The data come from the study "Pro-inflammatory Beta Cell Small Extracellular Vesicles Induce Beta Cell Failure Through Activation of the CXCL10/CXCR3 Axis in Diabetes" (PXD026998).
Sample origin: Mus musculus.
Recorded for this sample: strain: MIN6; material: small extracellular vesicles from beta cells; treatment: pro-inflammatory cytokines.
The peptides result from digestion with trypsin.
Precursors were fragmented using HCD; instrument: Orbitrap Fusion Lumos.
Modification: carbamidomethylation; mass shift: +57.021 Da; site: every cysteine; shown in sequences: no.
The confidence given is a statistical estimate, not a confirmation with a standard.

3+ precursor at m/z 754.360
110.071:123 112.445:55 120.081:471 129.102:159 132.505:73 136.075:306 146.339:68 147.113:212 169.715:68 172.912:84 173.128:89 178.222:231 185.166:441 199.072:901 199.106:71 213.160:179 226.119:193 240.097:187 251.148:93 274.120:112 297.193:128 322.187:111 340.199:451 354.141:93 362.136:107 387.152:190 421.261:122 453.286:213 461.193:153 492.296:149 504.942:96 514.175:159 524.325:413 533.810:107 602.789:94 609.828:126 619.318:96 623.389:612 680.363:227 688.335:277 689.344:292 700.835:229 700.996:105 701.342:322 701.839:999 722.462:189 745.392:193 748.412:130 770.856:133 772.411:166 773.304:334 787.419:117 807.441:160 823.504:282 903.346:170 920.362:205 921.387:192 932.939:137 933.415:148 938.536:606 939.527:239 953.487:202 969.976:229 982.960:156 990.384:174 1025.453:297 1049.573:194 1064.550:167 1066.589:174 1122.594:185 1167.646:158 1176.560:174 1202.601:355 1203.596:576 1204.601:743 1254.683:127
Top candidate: QQNCQGGFSSTQDTVVALHAL [99%]
Modified residues: only the fixed ones
Calculated monoisotopic mass: 2260.0542 Da
Cleavages seen: 12 of 20
Protein's organism: Bos taurus
Precursor neutral mass: 2260.058 Da
Ion assignments:
- 340.20: y3
- 453.29: y4
- 524.33: y5
- 623.39: y6
- 722.46: y7
- 823.50: y8
- 938.54: y9
- 1066.59: y10
- 533.81: y10^2
- 1167.65: y11
- 1254.68: y12
- 773.30: b7
- 920.36: b8
- 322.19: y3-H2O
- 1049.57: y10-NH3
- 619.32: y12-NH3^2
- 240.10: b2-NH3
- 354.14: b3-NH3
- 514.18: b4-NH3
- 903.35: b8-NH3
- 990.38: b9-NH3
- 421.26: internal-VALH
- 110.07: immonium H
- 120.08: immonium F